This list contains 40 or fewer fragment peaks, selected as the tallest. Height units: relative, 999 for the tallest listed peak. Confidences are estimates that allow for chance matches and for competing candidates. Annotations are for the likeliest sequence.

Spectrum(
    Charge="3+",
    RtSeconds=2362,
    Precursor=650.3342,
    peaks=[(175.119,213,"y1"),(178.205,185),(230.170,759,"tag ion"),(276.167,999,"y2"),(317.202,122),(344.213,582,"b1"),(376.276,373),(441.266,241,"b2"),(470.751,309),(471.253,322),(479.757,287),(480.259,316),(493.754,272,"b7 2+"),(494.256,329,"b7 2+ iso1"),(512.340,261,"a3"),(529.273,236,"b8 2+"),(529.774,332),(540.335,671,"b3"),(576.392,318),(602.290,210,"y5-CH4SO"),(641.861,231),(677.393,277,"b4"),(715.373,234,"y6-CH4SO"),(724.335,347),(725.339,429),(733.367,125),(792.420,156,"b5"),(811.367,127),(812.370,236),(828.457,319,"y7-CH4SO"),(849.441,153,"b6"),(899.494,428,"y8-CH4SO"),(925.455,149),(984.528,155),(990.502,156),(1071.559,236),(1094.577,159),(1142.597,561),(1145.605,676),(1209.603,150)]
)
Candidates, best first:
1. (tmt)-NPVHN(deam)GHALLM(ox)QDTR 99%
Modifications: a TMT 6/10/11-plex tag on the N-terminus, deamidation on N5 and oxidation on M11
Molecular formula: C79[13C]4H134N25[15N]O26S
Calculated mass: 1947.9788 Da
Precursor mass error: +1.0 ppm
Cleavages seen: 10 of 14
Species: Mus musculus
Observed mass: 1947.981 Da

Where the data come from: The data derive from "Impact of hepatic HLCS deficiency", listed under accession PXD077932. Sample: Mus musculus. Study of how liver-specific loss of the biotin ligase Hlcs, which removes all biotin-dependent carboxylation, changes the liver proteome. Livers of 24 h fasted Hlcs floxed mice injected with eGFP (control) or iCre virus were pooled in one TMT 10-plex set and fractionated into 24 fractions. Sample conditions: run type: fraction series; material: liver; genotype: Hlcs floxed; time: 24 h fasted; tmt mix: eGFP-injected control and iCre-injected Hlcs liver knockout; fraction: 16. Digested with trypsin. Peptides were fragmented with HCD and the spectra were recorded on Orbitrap Fusion Lumos.